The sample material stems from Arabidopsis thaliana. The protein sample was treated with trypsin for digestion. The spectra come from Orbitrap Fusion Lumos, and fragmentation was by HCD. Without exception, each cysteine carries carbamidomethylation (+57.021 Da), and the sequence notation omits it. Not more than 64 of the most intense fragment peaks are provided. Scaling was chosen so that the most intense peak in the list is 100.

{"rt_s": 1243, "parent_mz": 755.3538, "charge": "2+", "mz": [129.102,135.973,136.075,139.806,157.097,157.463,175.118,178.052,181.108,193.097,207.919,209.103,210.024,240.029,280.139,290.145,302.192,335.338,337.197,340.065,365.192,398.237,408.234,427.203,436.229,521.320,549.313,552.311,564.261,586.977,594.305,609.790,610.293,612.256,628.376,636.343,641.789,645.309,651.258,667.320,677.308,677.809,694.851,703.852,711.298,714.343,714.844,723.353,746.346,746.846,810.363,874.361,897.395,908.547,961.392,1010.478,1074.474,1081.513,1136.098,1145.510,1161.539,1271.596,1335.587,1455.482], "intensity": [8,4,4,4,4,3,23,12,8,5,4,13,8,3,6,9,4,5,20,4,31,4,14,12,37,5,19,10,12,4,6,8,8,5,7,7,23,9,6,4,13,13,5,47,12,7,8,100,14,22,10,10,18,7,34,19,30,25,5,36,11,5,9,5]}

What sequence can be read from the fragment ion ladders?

The uncharged mass of the precursor at m/z 755.3538 (2+) is 1508.693 Da.

y series, read from the C-terminus, beginning at water plus a proton (19.018):
y1 175.118: +156.100 = R
y2 290.145: +115.027 = D
y3 427.203: +137.058 = H
y4 564.261: +137.058 = H
y5 711.298: +147.037 = M(+15.99)
y6 874.361: +163.063 = Y
y7 961.392: +87.031 = S
y8 1074.474: +113.082 = L/I
y9 1145.510: +71.036 = A
Spacing between the final y ion and MH+: 364.19 = a gap, left open

b ladder, read from the N-terminal end, beginning with a proton (1.007):
b? 157.097: +156.090 = tentatively R, or G + V, order unknown
b? 365.192: +208.095 = tentatively A + H, order unknown
b? 436.229: +71.037 = A
b? 549.313: +113.084 = L/I
b? 636.343: +87.030 = S
b? 1335.587: +699.244 = a gap, left open
Taking water and the last b ion from MH+ leaves 156.10 = R

That gives (156.090 Da)(208.095 Da)ALSYM(ox)HHDR; these steps do not settle the rest. L is written for L/I.

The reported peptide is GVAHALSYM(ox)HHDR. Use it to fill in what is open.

Gap 156.090 -> GV (156.090)
Gap 208.095 -> AH (208.096)
Its calculated mass is 1508.694 Da, and the precursor gives 1508.693.

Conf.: almost certain, 99%
Matched peaks: 723.353 (precursor-CH4SO++); 436.229 (b5); 1145.510 (y9); 961.392 (y7); 365.192 (b4); 1074.474 (y8); 1081.513 (y9-CH4SO); 641.789 (y10++); 175.118 (y1); 746.846 (precursor-NH3++); 337.197 (a4); 549.313 (b6); 1010.478 (y8-CH4SO); 897.395 (y7-CH4SO); 746.346 (precursor-H2O++); 408.234 (a5); 209.103 (int(AH)); 677.809 (y11++ 13C); 677.308 (y11++); 427.203 (y3); 711.298 (y5); 564.261 (y4); 810.363 (y6-CH4SO); 874.361 (y6); 645.309 (y11-CH4SO++); 290.145 (y2); 1335.587 (b12); 181.108 (int(AH-CO)); 129.102 (a2); 610.293 (y10-CH4SO++ 13C); 609.790 (y10-CH4SO++); 636.343 (b7); 280.139 (int(AHA)); 521.320 (a6); 136.075 (imm Y); 157.097 (b2)